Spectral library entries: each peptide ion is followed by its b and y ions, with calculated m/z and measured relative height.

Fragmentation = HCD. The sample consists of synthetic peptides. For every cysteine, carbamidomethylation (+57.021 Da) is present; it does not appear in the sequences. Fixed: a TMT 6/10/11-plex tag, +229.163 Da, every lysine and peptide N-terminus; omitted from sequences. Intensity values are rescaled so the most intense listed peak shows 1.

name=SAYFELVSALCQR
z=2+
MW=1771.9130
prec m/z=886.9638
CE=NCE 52
175.119: 0.45 y1
303.178: 0.11 y2
317.202: 1.00 b1
388.239: 0.81 b2
463.208: 0.06 y3
551.303: 0.82 b3
576.292: 0.03 y4
647.329: 0.03 y5
698.371: 0.43 b4
734.361: 0.03 y6
827.414: 0.61 b5
940.498: 0.09 b6
946.514: 0.01 y8
1039.566: 0.01 b7
//

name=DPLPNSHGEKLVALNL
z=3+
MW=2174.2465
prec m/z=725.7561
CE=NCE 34
132.102: 0.05 y1
246.145: 0.15 y2
345.197: 0.93 b1
359.229: 0.02 y3
442.250: 0.18 b2
495.764: 0.16 b7^2+
524.275: 0.18 b8^2+
555.334: 1.00 b3
588.796: 0.22 b9^2+
652.387: 0.06 b4
661.903: 0.02 y10^2+
766.430: 0.23 b5
767.425: 0.17 b10^2+
810.967: 0.03 y13^2+
823.967: 0.09 b11^2+
853.462: 0.29 b6
873.501: 0.11 b12^2+
909.020: 0.09 b13^2+
916.036: 0.02 y15^2+
965.562: 0.03 b14^2+
990.521: 0.02 b7
999.676: 0.03 y7
1176.585: 0.01 b9
1185.740: 0.06 y9
//

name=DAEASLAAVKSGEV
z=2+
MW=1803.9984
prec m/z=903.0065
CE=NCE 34
345.197: 1.00 b1
416.234: 0.36 b2
545.277: 0.69 b3
616.314: 0.34 b4
703.346: 0.43 b5
707.919: 0.32 b10^2+
748.440: 0.35 y5
751.435: 0.12 b11^2+
779.946: 0.08 b12^2+
816.430: 0.27 b6
844.467: 0.23 b13^2+
847.509: 0.15 y6
887.467: 0.39 b7
918.546: 0.18 y7
958.504: 0.33 b8
989.583: 0.17 y8
1057.573: 0.15 b9
1102.667: 0.06 y9
1189.699: 0.09 y10
1260.736: 0.08 y11
1389.779: 0.03 y12
1460.816: 0.04 y13
//

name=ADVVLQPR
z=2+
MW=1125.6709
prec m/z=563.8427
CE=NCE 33
175.119: 0.16 y1
272.172: 0.36 y2
301.207: 0.25 b1
400.230: 0.10 y3
416.234: 1.00 b2
513.314: 0.11 y4
515.303: 0.40 b3
612.383: 0.13 y5
614.371: 0.88 b4
711.451: 0.68 y6
727.455: 0.58 b5
826.478: 0.22 y7
855.514: 0.54 b6
//

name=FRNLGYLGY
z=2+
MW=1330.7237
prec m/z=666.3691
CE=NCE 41
182.081: 0.90 y1
239.103: 0.67 y2
352.187: 0.06 y3
377.239: 0.18 b1
380.737: 0.12 b4^2+
409.248: 1.00 b5^2+
490.779: 0.88 b6^2+
547.321: 0.25 b7^2+
575.832: 0.16 b8^2+
647.383: 0.16 b3
760.467: 0.08 b4
817.488: 0.86 b5
955.500: 0.08 y8
980.552: 0.57 b6
1093.636: 0.06 b7
1150.657: 0.06 b8
//

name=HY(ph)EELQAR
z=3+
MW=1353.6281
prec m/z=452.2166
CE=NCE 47
175.119: 0.38 y1
184.118: 0.13 b1^2+
246.156: 0.17 y2
305.633: 0.11 b2^2+
367.229: 1.00 b1
370.154: 0.09 b3^2+
374.215: 0.17 y3
434.676: 0.02 b4^2+
487.299: 0.14 y4
610.259: 0.09 b2
616.341: 0.06 y5
739.301: 0.05 b3
745.384: 0.02 y6
868.344: 0.02 b4
//

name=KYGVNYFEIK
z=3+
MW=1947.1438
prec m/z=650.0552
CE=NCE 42
294.218: 0.17 b1^2+
375.749: 0.15 b2^2+
376.276: 0.89 y1
404.260: 0.68 b3^2+
453.794: 0.28 b4^2+
489.360: 0.56 y2
510.816: 1.00 b5^2+
587.428: 0.21 b1
592.347: 0.28 b6^2+
618.402: 0.37 y3
665.882: 0.10 b7^2+
730.403: 0.09 b8^2+
750.491: 0.07 b2
765.471: 0.22 y4
807.513: 0.10 b3
906.581: 0.05 b4
928.534: 0.06 y5
1020.624: 0.11 b5
1042.577: 0.04 y6
1141.646: 0.01 y7
1183.688: 0.02 b6
1330.756: 0.02 b7
1361.730: 0.02 y9
1459.799: 0.02 b8
//

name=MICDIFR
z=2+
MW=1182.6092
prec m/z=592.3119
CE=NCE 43
175.119: 0.71 y1
322.187: 0.10 y2
361.211: 0.42 b1
435.271: 0.65 y3
474.295: 0.27 b2
550.298: 0.06 y4
634.325: 0.11 b3
710.329: 0.08 y5
749.352: 1.00 b4
823.413: 0.10 y6
862.436: 0.09 b5
//

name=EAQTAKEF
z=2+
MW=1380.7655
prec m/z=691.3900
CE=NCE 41
359.213: 1.00 b1
430.250: 0.49 b2
544.329: 0.15 b6^2+
558.308: 0.76 b3
608.851: 0.24 b7^2+
652.387: 0.31 y3
659.356: 0.64 b4
723.424: 0.38 y4
730.393: 0.53 b5
824.472: 0.34 y5
952.530: 0.17 y6
1023.567: 0.40 y7
//

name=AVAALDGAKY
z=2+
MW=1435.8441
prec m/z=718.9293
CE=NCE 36
182.081: 0.03 y1
301.207: 0.65 b1
400.276: 0.56 b2
471.313: 0.55 b3
539.339: 0.37 y2
542.350: 0.54 b4
610.376: 0.09 y3
628.392: 0.23 b9^2+
655.434: 0.21 b5
667.398: 1.00 y4
770.461: 0.82 b6
782.425: 0.43 y5
827.482: 0.16 b7
895.509: 0.23 y6
898.520: 0.29 b8
966.546: 0.32 y7
1037.583: 0.44 y8
1136.651: 0.23 y9
//

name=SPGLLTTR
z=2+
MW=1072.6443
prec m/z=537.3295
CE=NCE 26
175.119: 0.59 y1
276.167: 0.04 y2
317.202: 1.00 b1
377.214: 0.04 y3
379.232: 0.05 y7^2+
471.276: 0.03 b3
490.298: 0.04 y4
584.361: 0.27 b4
660.404: 0.04 y6
697.445: 0.41 b5
757.457: 0.92 y7
798.492: 0.24 b6
899.540: 0.22 b7
//

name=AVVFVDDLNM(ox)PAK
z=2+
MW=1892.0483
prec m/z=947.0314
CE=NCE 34
301.207: 0.60 b1
376.276: 0.48 y1
400.276: 0.99 b2
447.313: 0.05 y2
499.344: 0.91 b3
544.366: 1.00 y3
646.413: 0.56 b4
691.401: 0.08 y4
745.481: 0.30 b5
805.444: 0.06 y5
860.508: 0.33 b6
918.528: 0.09 y6
975.535: 0.43 b7
1033.555: 0.06 y7
1088.619: 0.14 b8
1148.582: 0.05 y8
1202.662: 0.15 b9
1247.650: 0.03 y9
1349.697: 0.03 b10
1394.719: 0.04 y10
1493.787: 0.01 y11
//

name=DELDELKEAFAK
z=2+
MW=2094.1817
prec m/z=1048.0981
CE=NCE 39
345.197: 0.48 b1
376.276: 0.84 y1
447.313: 0.52 y2
474.240: 0.56 b2
576.363: 0.16 y6^2+
587.324: 0.23 b3
594.381: 0.41 y3
632.905: 0.30 y7^2+
651.371: 0.06 b7^2+
665.418: 0.57 y4
697.426: 0.76 y8^2+
702.351: 1.00 b4
715.893: 0.25 b8^2+
751.411: 0.21 b9^2+
754.940: 0.13 y9^2+
794.461: 0.39 y5
811.482: 0.24 y10^2+
824.945: 0.19 b10^2+
831.393: 0.49 b5
860.464: 0.10 b11^2+
876.003: 0.46 y11^2+
944.477: 0.25 b6
1151.719: 0.19 y6
1264.803: 0.10 y7
1301.735: 0.20 b7
1393.846: 0.17 y8
1430.778: 0.19 b8
1501.815: 0.12 b9
1508.872: 0.06 y9
1621.957: 0.05 y10
1648.883: 0.07 b10
1719.921: 0.04 b11
1750.999: 0.03 y11
//